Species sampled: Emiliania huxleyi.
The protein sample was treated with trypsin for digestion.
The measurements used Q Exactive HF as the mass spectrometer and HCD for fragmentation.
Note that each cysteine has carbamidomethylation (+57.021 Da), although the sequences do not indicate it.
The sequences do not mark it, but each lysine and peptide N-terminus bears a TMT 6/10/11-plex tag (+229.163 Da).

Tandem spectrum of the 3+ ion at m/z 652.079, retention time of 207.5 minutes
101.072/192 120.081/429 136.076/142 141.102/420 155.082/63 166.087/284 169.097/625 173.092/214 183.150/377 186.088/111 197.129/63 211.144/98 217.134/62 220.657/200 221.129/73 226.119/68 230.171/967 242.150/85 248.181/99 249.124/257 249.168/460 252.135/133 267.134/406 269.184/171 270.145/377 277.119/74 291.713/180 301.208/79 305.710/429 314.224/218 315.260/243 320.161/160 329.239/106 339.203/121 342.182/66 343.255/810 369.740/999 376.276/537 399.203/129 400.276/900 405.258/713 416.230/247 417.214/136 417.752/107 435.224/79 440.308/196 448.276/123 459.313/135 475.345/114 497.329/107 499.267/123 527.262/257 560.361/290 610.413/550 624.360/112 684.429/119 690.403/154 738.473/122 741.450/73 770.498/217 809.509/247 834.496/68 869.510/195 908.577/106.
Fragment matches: 230.171 is intact tag; 400.276 is b2; 610.413 is b4; 376.276 is y1; 560.361 is y3-CH4SO; 809.509 is b6; 770.498 is y5-CH4SO; 101.072 is imm. Q; 459.313 is y2-CH4SO; 738.473 is b5; 624.360 is y3; 417.752 is y5++; 497.329 is b3; 908.577 is b7; 329.239 is b1; 834.496 is y5
Candidate sequences: {"VAPLQAVIVPITM[Oxidation]K": "99%"}
Mods: oxidation on M13; Matched intensity: 30%; Cleavages seen: 10 of 13; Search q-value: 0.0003; Precursor neutral mass: 1953.215 Da; Order not fixed by the main ion series: I8-V9, P10-I11, T12-M13